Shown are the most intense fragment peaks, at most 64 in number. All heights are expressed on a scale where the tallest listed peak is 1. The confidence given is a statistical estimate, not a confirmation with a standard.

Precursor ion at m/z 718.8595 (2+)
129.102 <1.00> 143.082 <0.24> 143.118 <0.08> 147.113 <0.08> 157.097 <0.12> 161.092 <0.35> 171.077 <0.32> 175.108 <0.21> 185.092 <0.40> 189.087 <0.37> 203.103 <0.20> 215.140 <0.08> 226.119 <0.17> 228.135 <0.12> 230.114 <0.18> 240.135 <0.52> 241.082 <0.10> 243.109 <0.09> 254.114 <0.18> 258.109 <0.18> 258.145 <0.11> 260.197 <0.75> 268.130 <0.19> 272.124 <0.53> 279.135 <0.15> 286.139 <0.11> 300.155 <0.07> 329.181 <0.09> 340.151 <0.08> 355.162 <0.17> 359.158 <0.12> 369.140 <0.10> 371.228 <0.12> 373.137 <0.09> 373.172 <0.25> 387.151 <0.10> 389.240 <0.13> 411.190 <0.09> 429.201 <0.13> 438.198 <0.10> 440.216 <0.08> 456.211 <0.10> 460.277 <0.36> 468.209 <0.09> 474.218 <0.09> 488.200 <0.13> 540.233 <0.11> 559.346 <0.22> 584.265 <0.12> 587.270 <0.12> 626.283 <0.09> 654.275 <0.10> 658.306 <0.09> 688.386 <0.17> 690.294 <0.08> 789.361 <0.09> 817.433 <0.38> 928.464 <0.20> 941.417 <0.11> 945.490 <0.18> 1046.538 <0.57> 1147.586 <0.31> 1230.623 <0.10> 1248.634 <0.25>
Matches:
* STTTTQEEVAEKL (99%)
Mods: none | Monoisotopic mass: 1435.7042 Da | Precursor error: +0.2 ppm | Share of listed intensity explained: 65% | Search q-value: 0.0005 | Measured neutral mass: 1435.704 Da | Cleavage: one end was not made by the enzyme
Fragment assignments: 161.092 a2, 171.077 b2-H2O, 175.108 TT-CO internal, 185.092 TT-H2O internal, 189.087 b2, 203.103 TT internal, 230.114 TQ internal, 240.135 EK-H2O internal, 258.109 QE internal, 258.145 EK internal, 260.197 y2, 272.124 b3-H2O, 300.155 EVA internal, 329.181 AEK internal, 359.158 TQE internal, 369.140 QEE-H2O internal, 371.228 y3-H2O, 373.172 b4-H2O, 387.151 QEE internal, 389.240 y3, 429.201 EEVA internal, 460.277 y4, 474.218 b5-H2O, 488.200 TQEE internal, 559.346 y5, 688.386 y6, 817.433 y7, 928.464 y8-NH3, 945.490 y8, 1046.538 y9, 1147.586 y10, 1230.623 y11-H2O, 1248.634 y11

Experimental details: Sample species: Caenorhabditis elegans. The sample: strain: syp-4::ha(ie29); gfp::cosa-1(meIs8); genotype: HA-tagged SYP-4, GFP-tagged COSA-1; material: meiotic nuclei from germline; time: young adult (48 hours after L1); medium: peptone-enriched nematode growth medium with E. coli OP50; treatment: bait: anti-HA antibody (SYP-4::HA); extract: anti-HA immunoprecipitation, in-gel digestion. Proteins were proteolysed with chymotrypsin.